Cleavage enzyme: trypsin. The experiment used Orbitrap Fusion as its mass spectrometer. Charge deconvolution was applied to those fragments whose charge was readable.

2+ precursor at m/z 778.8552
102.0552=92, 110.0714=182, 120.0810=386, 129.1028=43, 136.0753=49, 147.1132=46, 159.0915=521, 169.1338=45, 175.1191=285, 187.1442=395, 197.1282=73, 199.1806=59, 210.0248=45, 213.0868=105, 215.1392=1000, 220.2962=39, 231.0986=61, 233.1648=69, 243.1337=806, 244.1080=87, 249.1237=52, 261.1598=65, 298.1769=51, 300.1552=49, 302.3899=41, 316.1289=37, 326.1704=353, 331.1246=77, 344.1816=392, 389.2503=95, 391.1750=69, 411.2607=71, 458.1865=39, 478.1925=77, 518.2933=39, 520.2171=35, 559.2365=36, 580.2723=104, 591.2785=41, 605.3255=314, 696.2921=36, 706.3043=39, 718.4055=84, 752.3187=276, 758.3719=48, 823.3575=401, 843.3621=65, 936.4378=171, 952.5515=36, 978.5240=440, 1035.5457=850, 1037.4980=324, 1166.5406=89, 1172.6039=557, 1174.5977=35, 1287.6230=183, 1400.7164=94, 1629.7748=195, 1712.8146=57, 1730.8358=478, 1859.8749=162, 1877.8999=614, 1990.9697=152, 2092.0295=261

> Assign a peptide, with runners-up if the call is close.
* FGWETLAGDEFER - almost certain

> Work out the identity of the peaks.
102.0552 is imm(E) | 120.0810 is imm(F) | 159.0915 is imm(W) | 175.1191 is y1 | 326.1704 is int ETL-H2O | 344.1816 is int ETL | 391.1750 is b3 | 520.2171 is b4 | 580.2723 is y4 | 752.3187 is y6 | 823.3575 is y7 | 936.4378 is y8 | 1037.4980 is y9 | 1166.5406 is y10

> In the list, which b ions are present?
b3 and b4.

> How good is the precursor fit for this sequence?
The calculated value is m/z 778.8544, and the resulting error is +1.0 ppm.

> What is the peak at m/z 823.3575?
The ion y7 gives the peak at m/z 823.3575; it corresponds to the last 7 residues (AGDEFER), charge 1+.